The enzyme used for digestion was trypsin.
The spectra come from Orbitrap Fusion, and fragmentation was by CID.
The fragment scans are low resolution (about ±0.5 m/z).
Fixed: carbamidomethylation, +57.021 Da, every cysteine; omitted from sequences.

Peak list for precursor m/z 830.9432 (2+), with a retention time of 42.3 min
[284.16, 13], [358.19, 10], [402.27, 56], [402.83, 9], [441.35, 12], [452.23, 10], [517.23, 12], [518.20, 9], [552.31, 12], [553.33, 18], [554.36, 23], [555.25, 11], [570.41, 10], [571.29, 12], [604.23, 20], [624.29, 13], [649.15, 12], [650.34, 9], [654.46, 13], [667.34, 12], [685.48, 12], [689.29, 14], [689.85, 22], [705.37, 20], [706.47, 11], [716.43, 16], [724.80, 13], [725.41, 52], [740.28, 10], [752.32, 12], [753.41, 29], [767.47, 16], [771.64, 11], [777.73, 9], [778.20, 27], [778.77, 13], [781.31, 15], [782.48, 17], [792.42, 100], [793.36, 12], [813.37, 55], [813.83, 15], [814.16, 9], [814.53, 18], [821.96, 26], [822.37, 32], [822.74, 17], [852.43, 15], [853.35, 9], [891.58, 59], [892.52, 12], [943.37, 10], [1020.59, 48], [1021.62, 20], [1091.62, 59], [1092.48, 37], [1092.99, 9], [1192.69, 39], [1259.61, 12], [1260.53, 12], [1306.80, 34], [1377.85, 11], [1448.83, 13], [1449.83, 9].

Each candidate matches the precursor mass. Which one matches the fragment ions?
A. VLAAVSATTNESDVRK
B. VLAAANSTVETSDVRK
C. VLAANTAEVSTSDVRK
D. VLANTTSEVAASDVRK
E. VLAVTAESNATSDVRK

Final answer: C, VLAANTAEVSTSDVRK. Looking at matched b and y ions, we get 12 for A, 13 for B, 18 for C, 10 for D and 14 for E.

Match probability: 0.99
Explained peaks:
mz,ion
402.27,y3
517.23,y4
705.37,y6
792.42,y7
891.58,y8
1020.59,y9
1091.62,y10
1192.69,y11
1306.80,y12
1377.85,y13
1448.83,y14
284.16,b3
570.41,b6
1259.61,b13
452.23,b5-NH3
552.31,b6-H2O
553.33,b6-NH3
624.29,b7-NH3
753.41,b8-NH3
852.43,b9-NH3
441.35,a5
822.37,p-H2O^2+
706.47,y6 isotope
793.36,y7 isotope
853.35,b9-NH3 isotope
892.52,y8 isotope
1021.62,y9 isotope
1092.48,y10 isotope
1260.53,b13 isotope
1449.83,y14 isotope